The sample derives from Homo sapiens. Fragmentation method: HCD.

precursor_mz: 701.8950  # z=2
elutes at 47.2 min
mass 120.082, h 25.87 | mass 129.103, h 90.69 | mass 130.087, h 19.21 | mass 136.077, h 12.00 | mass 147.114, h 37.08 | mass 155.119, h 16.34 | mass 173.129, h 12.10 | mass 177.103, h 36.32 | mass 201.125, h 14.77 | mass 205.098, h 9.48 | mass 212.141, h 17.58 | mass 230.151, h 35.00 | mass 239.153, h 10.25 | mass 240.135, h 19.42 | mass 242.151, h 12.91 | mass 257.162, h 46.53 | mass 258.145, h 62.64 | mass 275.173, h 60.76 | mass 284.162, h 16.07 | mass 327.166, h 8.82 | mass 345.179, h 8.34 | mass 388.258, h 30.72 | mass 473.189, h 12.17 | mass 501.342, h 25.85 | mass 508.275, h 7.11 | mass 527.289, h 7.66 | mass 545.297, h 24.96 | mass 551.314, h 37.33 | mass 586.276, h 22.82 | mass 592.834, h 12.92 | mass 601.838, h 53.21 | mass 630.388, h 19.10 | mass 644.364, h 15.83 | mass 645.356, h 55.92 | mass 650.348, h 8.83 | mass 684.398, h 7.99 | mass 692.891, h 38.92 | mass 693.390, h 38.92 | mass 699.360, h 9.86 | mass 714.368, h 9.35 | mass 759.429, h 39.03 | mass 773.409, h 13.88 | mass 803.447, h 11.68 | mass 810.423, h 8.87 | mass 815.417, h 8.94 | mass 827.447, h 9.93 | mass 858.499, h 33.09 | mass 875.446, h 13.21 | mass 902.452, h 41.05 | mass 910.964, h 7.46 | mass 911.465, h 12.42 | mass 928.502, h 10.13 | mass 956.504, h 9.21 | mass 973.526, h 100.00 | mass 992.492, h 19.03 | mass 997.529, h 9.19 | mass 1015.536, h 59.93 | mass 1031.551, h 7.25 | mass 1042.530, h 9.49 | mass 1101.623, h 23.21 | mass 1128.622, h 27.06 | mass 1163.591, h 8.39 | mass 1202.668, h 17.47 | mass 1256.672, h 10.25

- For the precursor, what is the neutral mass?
  Multiplying (m/z − 1.00728) by 2 gives a neutral mass of 1401.775 Da.

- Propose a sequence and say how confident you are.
  LSTKDVEELIQK
Confidence: confident
Other contenders: none

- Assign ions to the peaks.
    147.114 y1
  275.173 y2
  388.258 y3
  501.342 y4
  630.388 y5
  759.429 y6
  858.499 y7
  973.526 y8
  1101.623 y9
  551.314 y9++
  1202.668 y10
  601.838 y10++
  645.356 y11++
  201.125 b2
  545.297 b5
  644.364 b6
  773.409 b7
  902.452 b8
  1015.536 b9
  508.275 b9++
  1128.622 b10
  1256.672 b11
  129.103 y1-H2O
  130.087 y1-NH3
  257.162 y2-H2O
  258.145 y2-NH3
  956.504 y8-NH3
  592.834 y10-H2O++
  284.162 b3-H2O
  527.289 b5-H2O
  997.529 b9-H2O
  173.129 a2
  692.891 parent-H2O++
  693.390 parent-NH3++
  212.141 internal-TK-H2O
  230.151 internal-TK
  242.151 internal-IQ
  327.166 internal-TKD-H2O
  345.179 internal-TKD
  473.189 internal-DVEE

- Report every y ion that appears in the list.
  y1, y2, y3, y4, y5, y6, y7, y8, y9, y10 and y11.

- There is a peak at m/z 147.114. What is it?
  m/z 147.114 is y1: the last residue (K), charge 1+.